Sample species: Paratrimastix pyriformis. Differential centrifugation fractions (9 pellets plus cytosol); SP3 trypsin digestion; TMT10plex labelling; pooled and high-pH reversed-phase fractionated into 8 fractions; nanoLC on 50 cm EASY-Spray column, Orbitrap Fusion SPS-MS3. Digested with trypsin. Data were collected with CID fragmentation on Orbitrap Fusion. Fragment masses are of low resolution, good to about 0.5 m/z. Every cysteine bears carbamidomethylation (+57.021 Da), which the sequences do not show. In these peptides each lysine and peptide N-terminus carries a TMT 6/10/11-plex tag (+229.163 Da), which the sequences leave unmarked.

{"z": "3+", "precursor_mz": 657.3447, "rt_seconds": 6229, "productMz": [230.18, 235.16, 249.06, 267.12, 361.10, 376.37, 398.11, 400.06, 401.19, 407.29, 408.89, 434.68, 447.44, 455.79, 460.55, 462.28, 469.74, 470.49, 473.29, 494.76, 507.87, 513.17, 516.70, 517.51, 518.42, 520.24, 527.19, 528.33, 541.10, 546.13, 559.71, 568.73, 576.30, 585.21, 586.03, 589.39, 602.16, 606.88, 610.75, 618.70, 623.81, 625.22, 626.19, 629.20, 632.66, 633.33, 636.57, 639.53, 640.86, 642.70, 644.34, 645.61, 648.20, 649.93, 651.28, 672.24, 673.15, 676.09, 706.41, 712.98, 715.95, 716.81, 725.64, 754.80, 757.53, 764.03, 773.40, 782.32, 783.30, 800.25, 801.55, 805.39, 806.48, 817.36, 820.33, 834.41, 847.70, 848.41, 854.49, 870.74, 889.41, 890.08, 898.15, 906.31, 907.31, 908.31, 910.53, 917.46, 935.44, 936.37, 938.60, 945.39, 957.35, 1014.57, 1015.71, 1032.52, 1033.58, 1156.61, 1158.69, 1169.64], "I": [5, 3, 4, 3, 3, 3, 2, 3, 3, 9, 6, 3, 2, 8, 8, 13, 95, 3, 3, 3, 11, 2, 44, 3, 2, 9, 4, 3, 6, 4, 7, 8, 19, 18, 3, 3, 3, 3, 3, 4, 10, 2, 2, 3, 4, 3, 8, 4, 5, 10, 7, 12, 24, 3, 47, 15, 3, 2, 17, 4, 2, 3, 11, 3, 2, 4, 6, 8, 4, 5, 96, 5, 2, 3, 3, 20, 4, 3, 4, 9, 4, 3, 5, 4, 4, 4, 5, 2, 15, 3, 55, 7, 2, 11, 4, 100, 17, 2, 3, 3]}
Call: MTPLEHPTQWLMTR
Confidence: 99%
PTMs: only the fixed ones | Chemical formula: C85[13C]4H141N22[15N]O23S2 | Calculated mass: 1969.0117 Da | Explained intensity: 65% | Bond coverage: 9 of 13 | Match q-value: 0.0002 | Protein match: Uncharacterized protein (PAPYR_6440, A0ABQ8UF94) | Protein positions: 105-118 | Protein's organism: Paratrimastix pyriformis | Observed mass: 1969.012 Da
Interpreted peaks: y8 (1032.52) | b5 (801.55) | b6++ (469.74) | b6 (938.60) | prec-H2O+++ (651.28) | y8++ (516.70) | y6 (834.41) | y9-H2O++ (576.30) | y9++ (585.21) | y5 (706.41) | y8 M+1 (1033.58) | y7 (935.44) | b2 (462.28) | y8-H2O (1014.57) | b10++ (725.64) | y8-H2O++ (507.87) | b9-H2O++ (623.81) | y4 (520.24) | y3 (407.29) | y13++ (805.39) | y8-H2O M+1 (1015.71) | y6-NH3 (817.36) | y9 (1169.64) | y7 M+1 (936.37)